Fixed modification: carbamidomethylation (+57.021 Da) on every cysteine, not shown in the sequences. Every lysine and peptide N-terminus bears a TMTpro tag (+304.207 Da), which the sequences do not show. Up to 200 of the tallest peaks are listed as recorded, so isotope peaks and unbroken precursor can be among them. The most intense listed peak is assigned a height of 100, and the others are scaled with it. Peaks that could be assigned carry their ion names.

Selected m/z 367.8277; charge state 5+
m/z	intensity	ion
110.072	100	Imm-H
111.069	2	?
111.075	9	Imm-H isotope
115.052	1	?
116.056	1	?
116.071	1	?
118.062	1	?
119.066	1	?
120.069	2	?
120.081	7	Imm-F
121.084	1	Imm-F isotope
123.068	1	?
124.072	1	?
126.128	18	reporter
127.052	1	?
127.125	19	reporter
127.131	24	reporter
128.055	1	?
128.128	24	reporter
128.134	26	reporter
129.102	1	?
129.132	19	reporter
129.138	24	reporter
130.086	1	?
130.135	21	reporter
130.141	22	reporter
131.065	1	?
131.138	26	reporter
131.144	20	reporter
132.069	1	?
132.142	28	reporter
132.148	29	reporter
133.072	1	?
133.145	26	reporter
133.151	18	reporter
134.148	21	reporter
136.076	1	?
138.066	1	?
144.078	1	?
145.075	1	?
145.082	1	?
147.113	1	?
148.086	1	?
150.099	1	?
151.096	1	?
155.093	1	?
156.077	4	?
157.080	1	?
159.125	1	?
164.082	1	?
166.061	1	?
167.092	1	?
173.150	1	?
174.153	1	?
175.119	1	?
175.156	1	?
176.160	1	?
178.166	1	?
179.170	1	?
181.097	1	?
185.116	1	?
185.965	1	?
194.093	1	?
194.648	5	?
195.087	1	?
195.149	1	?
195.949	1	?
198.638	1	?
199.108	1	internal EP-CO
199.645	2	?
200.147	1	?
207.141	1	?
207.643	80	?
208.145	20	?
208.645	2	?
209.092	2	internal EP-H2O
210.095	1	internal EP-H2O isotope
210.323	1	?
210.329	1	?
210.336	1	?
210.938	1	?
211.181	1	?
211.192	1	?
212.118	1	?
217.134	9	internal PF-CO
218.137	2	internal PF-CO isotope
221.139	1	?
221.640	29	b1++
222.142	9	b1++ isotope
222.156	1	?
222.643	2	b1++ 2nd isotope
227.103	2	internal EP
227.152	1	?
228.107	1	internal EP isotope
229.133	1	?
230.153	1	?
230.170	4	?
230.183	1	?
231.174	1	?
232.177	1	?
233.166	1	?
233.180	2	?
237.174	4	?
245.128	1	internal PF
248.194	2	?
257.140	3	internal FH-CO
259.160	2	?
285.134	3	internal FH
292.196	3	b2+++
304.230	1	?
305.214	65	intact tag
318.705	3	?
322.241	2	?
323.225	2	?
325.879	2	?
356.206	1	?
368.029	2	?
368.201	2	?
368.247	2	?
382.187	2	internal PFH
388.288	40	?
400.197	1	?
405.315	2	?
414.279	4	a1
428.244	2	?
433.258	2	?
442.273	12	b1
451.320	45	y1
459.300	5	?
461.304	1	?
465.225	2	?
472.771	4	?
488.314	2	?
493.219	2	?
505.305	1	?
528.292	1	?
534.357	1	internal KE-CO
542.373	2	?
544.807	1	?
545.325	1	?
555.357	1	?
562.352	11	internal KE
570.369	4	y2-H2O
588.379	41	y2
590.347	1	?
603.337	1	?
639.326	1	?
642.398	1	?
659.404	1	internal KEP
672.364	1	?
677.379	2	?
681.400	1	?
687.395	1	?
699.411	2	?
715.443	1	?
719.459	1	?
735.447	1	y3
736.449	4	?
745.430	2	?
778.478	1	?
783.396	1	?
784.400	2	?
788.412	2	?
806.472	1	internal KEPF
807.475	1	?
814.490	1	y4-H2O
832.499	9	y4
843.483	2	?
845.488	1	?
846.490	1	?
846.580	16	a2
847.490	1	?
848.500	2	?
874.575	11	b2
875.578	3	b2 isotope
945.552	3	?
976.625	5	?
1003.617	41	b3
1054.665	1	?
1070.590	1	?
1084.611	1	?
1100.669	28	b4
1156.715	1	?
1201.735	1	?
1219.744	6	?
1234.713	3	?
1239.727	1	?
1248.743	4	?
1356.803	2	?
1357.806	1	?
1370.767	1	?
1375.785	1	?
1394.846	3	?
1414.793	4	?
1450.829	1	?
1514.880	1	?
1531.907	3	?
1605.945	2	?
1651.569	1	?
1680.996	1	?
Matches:
1) HKEPFHK (high)
Monoisotopic mass: 1834.1035 Da; Error: -0.8 ppm; Explained intensity: 72%; Cleavages seen: 6 of 6; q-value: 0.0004; Protein: leucine--tRNA ligase (LARS2, A0A9F2NQ82); Location: 586-592; Protein's organism: Python bivittatus; Measured neutral mass: 1834.102 Da; Stretches of unproven order: none

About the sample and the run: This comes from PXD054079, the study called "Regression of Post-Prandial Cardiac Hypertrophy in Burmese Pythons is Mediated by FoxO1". Organism(s): Python bivittatus. Protease used: trypsin. Data acquired on Q Exactive HF-X. Fragment m/z values are singly charged equivalents where a charge could be assigned, and as recorded otherwise.